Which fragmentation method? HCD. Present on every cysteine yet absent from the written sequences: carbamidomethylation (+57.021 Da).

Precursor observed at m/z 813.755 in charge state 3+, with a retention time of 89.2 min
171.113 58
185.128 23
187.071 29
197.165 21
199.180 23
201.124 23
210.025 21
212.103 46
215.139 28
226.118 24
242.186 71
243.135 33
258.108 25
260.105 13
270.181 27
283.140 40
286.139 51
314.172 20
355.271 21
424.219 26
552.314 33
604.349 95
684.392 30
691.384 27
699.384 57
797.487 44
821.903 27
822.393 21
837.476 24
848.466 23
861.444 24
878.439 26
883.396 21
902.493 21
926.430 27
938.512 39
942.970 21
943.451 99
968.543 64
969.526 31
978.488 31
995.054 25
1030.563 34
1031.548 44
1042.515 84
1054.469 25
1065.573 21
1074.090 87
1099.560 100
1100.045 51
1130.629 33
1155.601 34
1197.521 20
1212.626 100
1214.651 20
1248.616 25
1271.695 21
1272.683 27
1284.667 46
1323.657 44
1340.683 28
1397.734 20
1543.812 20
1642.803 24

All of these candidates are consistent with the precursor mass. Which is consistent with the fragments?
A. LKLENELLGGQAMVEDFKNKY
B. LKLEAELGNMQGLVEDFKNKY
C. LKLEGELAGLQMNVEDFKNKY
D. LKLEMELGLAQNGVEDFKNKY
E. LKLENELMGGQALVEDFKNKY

B

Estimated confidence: 0.99
Peak assignments: int(LG) (171.11), int(LE-CO) (215.14), b2 (242.19), int(LE) (243.14), int(MQ) (260.11), int(GLV) (270.18), int(LEA) (314.17), b3 (355.27), y3 (424.22), y4 (552.31), b6 (684.39), y5 (699.38), b7 (797.49), y14++ (821.90), b8-NH3 (837.48), y15++ (878.44), y7-NH3 (926.43), y16++ (942.97), y7 (943.45), b9 (968.54), y17++ (978.49), y8 (1042.52), y19++ (1099.56), y9 (1155.60), y10 (1212.63), b12 (1284.67), y11-NH3 (1323.66), y11 (1340.68), b13 (1397.73), y14 (1642.80)